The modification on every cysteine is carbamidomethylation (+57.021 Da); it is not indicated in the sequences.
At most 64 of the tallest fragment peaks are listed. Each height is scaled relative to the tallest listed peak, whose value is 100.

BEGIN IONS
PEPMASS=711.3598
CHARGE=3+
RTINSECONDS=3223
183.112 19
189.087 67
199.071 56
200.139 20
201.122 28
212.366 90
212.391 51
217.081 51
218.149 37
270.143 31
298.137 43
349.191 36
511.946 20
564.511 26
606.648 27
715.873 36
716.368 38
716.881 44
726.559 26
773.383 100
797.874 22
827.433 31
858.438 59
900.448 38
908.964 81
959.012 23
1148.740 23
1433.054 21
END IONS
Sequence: DTVTK(ac)DNGIRPSSLEQMAK (90%)
Modified residues: acetylation on K5; Chemical formula: C88H150N26O33S; Calculated mass: 2131.0579 Da; Precursor mass error: -0.2 ppm; Share of listed intensity explained: 60%; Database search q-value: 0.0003; Source protein: Trifunctional enzyme subunit beta, mitochondrial (HADHB, P55084); Residues: 273-291; Taxon: Homo sapiens; Neutral mass: 2131.058 Da; Residues whose order the peaks leave open: D1-T2, N7-Q16, A18-K19
Assignments: 189.087 = a2, 199.071 = b2-H2O, 200.139 = y2-H2O, 201.122 = y2-NH3, 217.081 = b2, 218.149 = y2, 298.137 = b3-H2O, 349.191 = y3, 715.873 = y13++, 716.368 = y13++ isotope, 773.383 = y14++, 858.438 = y15++, 900.448 = y16-NH3++, 908.964 = y16++

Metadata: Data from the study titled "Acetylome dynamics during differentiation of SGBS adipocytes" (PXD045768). Derived from Homo sapiens. Experimental condition: strain: SGBS; material: differentiating adipocytes (cells); treatment: adipogenic differentiation; extract: acetyl-lysine immunoaffinity enriched peptides. The digest was prepared with trypsin. Mass spectrometer: Q Exactive HF.